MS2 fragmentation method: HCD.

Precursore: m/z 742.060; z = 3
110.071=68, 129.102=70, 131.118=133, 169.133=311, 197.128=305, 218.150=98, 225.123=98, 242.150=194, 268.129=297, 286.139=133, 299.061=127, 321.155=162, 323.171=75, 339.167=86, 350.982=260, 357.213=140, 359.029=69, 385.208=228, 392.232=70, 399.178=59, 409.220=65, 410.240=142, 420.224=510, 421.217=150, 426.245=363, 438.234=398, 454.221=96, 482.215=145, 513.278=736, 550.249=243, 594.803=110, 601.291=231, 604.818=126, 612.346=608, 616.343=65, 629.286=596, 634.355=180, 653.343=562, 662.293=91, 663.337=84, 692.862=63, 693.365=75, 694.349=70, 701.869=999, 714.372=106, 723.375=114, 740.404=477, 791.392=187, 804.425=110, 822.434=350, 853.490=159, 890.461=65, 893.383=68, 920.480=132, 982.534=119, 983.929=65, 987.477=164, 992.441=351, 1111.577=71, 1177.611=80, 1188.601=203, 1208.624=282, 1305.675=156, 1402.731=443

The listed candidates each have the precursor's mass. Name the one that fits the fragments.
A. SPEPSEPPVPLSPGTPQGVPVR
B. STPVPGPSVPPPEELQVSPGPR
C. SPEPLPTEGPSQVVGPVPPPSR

It's B: STPVPGPSVPPPEELQVSPGPR.

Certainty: high, 99%
Fragment annotation:
  169.133 int. PV-CO
  197.128 int. PV
  242.150 int. LQ
  268.129 b3-H2O
  286.139 b3
  339.167 int. PGPS
  357.213 a4
  385.208 b4
  409.220 y4-NH3
  426.245 y4
  438.234 int. PGPSV
  513.278 y5
  550.249 int. PPPEE
  604.818 y11(2+)
  612.346 y6
  653.343 y12(2+)
  663.337 int. PPPEEL
  692.862 y13-H2O(2+)
  693.365 y13-H2O(2+) isotope
  701.869 y13(2+)
  740.404 y7
  804.425 b9-H2O
  822.434 b9
  853.490 y8
  920.480 y18(2+)
  982.534 y9
  1111.577 y10
  1208.624 y11
  1305.675 y12
  1402.731 y13